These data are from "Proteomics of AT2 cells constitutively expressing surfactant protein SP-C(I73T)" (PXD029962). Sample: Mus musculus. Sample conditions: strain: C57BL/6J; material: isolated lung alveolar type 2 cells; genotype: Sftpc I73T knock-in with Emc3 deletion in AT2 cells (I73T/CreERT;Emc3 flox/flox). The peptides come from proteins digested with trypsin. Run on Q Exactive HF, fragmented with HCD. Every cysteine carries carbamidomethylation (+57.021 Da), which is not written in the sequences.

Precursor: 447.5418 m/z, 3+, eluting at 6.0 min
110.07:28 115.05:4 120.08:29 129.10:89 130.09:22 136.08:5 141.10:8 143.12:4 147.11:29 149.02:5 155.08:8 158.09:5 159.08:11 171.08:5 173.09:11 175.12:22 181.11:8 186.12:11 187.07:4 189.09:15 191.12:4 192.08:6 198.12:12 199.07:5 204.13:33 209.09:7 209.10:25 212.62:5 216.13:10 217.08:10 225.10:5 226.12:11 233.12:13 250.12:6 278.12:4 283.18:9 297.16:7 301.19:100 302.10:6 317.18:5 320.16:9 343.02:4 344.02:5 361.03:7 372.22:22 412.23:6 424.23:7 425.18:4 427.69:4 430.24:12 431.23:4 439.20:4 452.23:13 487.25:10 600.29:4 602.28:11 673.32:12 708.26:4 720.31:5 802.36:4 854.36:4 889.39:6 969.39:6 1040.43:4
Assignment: DKAHSEADDAPGK, probability 0.99
Modifications: none | Elemental formula: C54H85N17O23 | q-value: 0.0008 | Protein's organism: Mus musculus
Assignments:
- 301.19: y_3
- 129.10: y_1-18
- 204.13: y_2
- 147.11: y_1
- 110.07: immonium H
- 209.10: internal-AH
- 372.22: y_4
- 130.09: y_1-17
- 189.09: internal-SE-28
- 452.23: b_4
- 673.32: y_7
- 186.12: y_2-18
- 602.28: y_6
- 226.12: b_2-18
- 159.08: internal-AD-28
- 487.25: y_5
- 217.08: internal-SE
- 216.13: a_2
- 283.18: y_3-18
- 155.08: internal-PG
- 181.11: internal-AH-28
- 424.23: a_4
- 297.16: b_3-18
- 889.39: y_9
- 302.10: internal-ADD
- 969.39: b_9
- 225.10: internal-HS
- 199.07: internal-SE-18
- 427.69: b_8(2+)
- 854.36: b_8
- 425.18: internal-AHSE
- 187.07: internal-AD
- 802.36: y_8
- 1040.43: b_10